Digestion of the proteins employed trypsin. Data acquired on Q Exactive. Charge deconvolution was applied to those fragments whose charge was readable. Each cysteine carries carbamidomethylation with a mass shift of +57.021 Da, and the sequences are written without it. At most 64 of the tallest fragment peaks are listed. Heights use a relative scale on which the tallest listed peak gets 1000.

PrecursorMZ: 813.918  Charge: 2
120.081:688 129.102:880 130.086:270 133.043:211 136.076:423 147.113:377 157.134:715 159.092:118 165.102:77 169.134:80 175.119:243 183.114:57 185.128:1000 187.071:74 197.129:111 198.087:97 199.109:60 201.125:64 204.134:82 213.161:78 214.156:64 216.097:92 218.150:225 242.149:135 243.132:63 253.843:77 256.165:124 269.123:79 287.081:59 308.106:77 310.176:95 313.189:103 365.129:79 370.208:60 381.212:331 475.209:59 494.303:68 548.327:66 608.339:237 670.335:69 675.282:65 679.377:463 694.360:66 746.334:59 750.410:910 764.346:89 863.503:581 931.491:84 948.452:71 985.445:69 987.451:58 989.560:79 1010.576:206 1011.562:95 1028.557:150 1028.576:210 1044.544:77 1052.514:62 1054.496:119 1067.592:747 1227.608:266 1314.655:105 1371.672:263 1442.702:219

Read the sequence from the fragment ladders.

Taking the precursor at m/z 813.918 with its charge of 2+, we get a neutral mass of 1625.821 Da.

In the y series, reading runs from the C-terminus and begins at water plus a proton (19.018):
y1 147.113: +128.095 = K
y2 218.150: +71.037 = A
y3 381.212: +163.062 = Y
y4 494.303: +113.091 = L/I
y5 608.339: +114.036 = N
y6 679.377: +71.038 = A
y7 750.410: +71.033 = A
y8 863.503: +113.093 = L/I
y9 1010.576: +147.073 = F
y10 1067.592: +57.016 = G
y11 1227.608: +160.016 = C(+57.02)
y12 1314.655: +87.047 = S
y13 1371.672: +57.017 = G
y14 1442.702: +71.030 = A
What remains between the final y ion and the whole peptide (MH+)? 184.13 = a gap that may be A + L/I (this step gives no order)

The b-ion series, read from the N-terminus, with a start of 1.007 (one proton):
b2 185.128: +184.121 = a gap that may be A + L/I (this step gives no order)
b3 256.165: +71.037 = A
b4 313.189: +57.024 = G
b ion 764.346: +451.157 = a gap, not read here
b ion 948.452: +184.106 = a gap that may be A + L/I (this step gives no order)

From these steps alone: [184.121 Da]AGSCGFLAANLYAK. Leu and Ile weigh the same, so both are written L.

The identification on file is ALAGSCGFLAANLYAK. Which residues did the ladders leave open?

The gap of 184.121 is AL, calculated 184.121.
Its calculated mass is 1625.824 Da, and the precursor gives 1625.821.

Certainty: confident, 99%
Fragment ions: 147.113 = y1, 218.150 = y2, 381.212 = y3, 494.303 = y4, 608.339 = y5, 679.377 = y6, 750.410 = y7, 863.503 = y8, 1010.576 = y9, 1067.592 = y10, 1227.608 = y11, 1314.655 = y12, 1371.672 = y13, 1442.702 = y14, 185.128 = b2, 256.165 = b3, 313.189 = b4, 764.346 = b8, 948.452 = b10, 129.102 = y1-18, 130.086 = y1-17, 201.125 = y2-17, 746.334 = b8-18, 157.134 = a2, 198.087 = int. AGS-18, 216.097 = int. AGS, 242.149 = int. LAG, 365.129 = int. CGF, 370.208 = int. LAAN, 120.081 = imm. F, 133.043 = imm. C(cam), 136.076 = imm. Y